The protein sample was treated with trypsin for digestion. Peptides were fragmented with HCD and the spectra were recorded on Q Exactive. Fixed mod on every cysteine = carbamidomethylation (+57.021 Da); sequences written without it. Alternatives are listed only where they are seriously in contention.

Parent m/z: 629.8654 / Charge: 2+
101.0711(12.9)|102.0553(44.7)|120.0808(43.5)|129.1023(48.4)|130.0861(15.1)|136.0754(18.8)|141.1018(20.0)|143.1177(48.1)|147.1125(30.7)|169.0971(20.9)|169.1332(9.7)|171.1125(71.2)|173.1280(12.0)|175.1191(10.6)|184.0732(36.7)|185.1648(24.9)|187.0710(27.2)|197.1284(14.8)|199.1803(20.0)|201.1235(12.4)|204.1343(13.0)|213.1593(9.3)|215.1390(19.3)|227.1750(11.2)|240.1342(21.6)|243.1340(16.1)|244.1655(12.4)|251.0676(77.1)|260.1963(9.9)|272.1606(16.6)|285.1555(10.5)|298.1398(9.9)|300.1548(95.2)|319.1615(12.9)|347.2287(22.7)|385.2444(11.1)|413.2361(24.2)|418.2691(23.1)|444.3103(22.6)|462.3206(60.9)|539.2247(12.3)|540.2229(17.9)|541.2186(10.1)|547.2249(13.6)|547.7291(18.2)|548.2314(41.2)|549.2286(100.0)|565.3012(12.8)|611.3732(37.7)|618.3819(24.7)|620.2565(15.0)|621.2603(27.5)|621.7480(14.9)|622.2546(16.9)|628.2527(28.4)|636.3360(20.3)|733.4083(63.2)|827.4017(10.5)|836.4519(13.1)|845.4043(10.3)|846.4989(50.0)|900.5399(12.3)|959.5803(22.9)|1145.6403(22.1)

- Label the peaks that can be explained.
  y1 +K: 147.1125
y2 +L: 260.1963
y3 +S: 347.2287
y4 +A: 418.2691
y6 +TV: 618.3819
y7 +D: 733.4083
y8 +L: 846.4989
y9 +L: 959.5803
y11 +GE: 1145.6403
b2 +LG: 171.1125
b3 +E: 300.1548
b4 +L: 413.2361
y1-H2O: 129.1023
y1-NH3: 130.0861
a2: 143.1177
a3: 272.1606
a4: 385.2444
imm E: 102.0553

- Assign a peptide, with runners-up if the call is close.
  * LGELLDTVASLK (99%)